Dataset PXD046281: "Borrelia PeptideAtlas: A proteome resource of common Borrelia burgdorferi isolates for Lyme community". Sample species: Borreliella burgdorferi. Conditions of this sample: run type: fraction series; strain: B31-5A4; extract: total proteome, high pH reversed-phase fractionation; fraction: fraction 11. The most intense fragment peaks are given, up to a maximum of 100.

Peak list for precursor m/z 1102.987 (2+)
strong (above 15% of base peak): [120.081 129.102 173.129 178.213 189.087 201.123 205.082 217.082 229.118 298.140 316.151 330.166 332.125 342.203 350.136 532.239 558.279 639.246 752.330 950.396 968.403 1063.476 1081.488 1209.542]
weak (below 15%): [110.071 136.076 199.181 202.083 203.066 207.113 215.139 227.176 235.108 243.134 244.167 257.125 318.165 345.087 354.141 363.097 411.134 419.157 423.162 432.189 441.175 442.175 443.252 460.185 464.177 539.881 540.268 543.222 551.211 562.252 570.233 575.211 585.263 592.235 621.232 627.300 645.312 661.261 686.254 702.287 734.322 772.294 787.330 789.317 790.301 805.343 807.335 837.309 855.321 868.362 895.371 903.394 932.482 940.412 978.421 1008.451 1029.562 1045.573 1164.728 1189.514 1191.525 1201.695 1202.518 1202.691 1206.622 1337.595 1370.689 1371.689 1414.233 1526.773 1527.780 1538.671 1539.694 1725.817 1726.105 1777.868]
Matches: {"SELLDSC[Carbamidomethyl]YLQQNSFDSIDA": 0.99}
Chemical formula: C93H141N23O37S
Theoretical neutral mass: 2203.9579 Da
Explained intensity: 49%
Bonds covered: 13 of 18
Order taken from the database: S1-E2, N12-S13, F14-S16, D18-A19
Annotated peaks: 330.166 (b(3)) | 217.082 (b(2)) | 120.081 (immonium F) | 968.403 (b(8)) | 558.279 (b(5)) | 205.082 (y(2)) | 350.136 (internal SFD) | 342.203 (internal LLD) | 950.396 (b(8)-H2O) | 1209.542 (b(10)) | 298.140 (internal LDS-H2O) | 1081.488 (b(9)) | 1063.476 (b(9)-H2O) | 189.087 (a(2)) | 332.125 (internal SFD-H2O) | 316.151 (internal LDS) | 627.300 (b(6)-H2O) | 787.330 (b(7)-H2O) | 136.076 (immonium Y) | 464.177 (internal NSFD) | 540.268 (b(5)-H2O) | 645.312 (b(6)) | 940.412 (a(8)) | 1337.595 (b(11)) | 363.097 (internal DSC[Carbamidomethyl]) | 345.087 (internal DSC[Carbamidomethyl]-H2O) | 443.252 (b(4)) | 411.134 (internal SC[Carbamidomethyl]Y) | 1191.525 (b(10)-H2O) | 868.362 (y(8)) | 805.343 (b(7)) | 1539.694 (b(13) iso1) | 1538.671 (b(13)) | 318.165 (y(3)) | 978.421 (y(9)-H2O)